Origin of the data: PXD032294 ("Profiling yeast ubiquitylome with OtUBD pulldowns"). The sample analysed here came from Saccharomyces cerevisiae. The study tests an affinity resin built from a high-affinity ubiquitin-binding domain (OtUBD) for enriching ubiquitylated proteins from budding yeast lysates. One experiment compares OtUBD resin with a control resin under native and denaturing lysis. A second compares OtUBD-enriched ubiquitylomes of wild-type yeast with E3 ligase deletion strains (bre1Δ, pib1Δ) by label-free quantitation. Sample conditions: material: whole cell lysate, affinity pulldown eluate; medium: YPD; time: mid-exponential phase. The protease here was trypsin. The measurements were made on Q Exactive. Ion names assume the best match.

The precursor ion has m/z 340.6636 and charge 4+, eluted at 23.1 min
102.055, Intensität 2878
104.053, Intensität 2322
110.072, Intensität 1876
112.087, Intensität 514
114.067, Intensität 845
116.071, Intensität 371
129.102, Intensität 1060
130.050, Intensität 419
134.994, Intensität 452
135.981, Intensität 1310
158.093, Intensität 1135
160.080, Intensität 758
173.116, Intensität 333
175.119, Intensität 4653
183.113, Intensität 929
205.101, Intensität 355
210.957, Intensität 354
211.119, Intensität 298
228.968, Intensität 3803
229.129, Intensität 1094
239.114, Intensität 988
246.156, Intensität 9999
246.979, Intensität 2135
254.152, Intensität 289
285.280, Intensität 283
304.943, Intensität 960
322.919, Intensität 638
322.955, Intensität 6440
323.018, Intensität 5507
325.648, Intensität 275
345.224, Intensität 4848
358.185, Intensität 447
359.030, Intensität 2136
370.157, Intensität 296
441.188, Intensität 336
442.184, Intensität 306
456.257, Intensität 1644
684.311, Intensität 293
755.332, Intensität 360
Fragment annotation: 175.119 y1+ | 246.156 y2+ | 345.224 y3+ | 173.116 y3++ | 370.157 b3+ | 441.188 b4+ | 684.311 b6+ | 158.093 y1-NH3+ | 229.129 y2-NH3+ | 456.257 y4-H2O+ | 205.101 a2+ | 211.119 int. TH-CO | 239.114 int. TH | 102.055 imm(E) | 104.053 imm(M) | 110.072 imm(H) | 112.087 imm(R-NH3)
Best candidate: MTHAKDDSEVAR
P(correct): 99%
Modifications: none | Precursor error: +0.3 ppm | Source protein: External NADH-ubiquinone oxidoreductase 1, mitochondrial (NDE1, P40215) | Protein positions: 463-474 | Species: Saccharomyces cerevisiae | Measured neutral mass: 1358.625 Da